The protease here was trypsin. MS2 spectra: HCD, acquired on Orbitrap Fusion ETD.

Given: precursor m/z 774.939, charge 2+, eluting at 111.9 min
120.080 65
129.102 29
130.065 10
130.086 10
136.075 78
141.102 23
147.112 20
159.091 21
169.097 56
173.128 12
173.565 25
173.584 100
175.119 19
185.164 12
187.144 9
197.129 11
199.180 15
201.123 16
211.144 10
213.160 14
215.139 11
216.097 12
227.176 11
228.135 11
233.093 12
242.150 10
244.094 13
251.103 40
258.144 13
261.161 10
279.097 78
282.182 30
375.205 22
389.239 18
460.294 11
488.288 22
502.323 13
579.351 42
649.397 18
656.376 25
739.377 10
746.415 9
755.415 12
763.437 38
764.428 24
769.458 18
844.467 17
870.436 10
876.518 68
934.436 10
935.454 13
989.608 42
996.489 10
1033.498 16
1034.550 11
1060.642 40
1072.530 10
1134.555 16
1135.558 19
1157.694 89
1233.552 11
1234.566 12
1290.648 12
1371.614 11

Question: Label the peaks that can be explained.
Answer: 147.112 y1 +K; 389.239 y3 +LE; 502.323 y4 +I; 649.397 y5 +F; 763.437 y6 +N; 876.518 y7 +I; 989.608 y8 +I; 1060.642 y9 +A; 1157.694 y10 +P; 579.351 y10²⁺; 279.097 b2 +YD; 129.102 y1-H2O; 130.086 y1-NH3; 258.144 y2-H2O; 746.415 y6-NH3; 251.103 a2; 141.102 PA-CO internal; 169.097 PA internal; 199.180 II-CO internal; 211.144 LP internal; 227.176 II internal; 228.135 IN internal; 261.161 FI internal; 282.182 LPA internal; 375.205 INF internal; 488.288 IINF internal; 656.376 PAIINF internal; 120.080 F immonium; 136.075 Y immonium

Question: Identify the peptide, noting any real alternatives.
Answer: YDLPAIINFILEK (prob. 99%)

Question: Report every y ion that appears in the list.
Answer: y1, y3, y4, y5, y6, y7, y8, y9 and y10.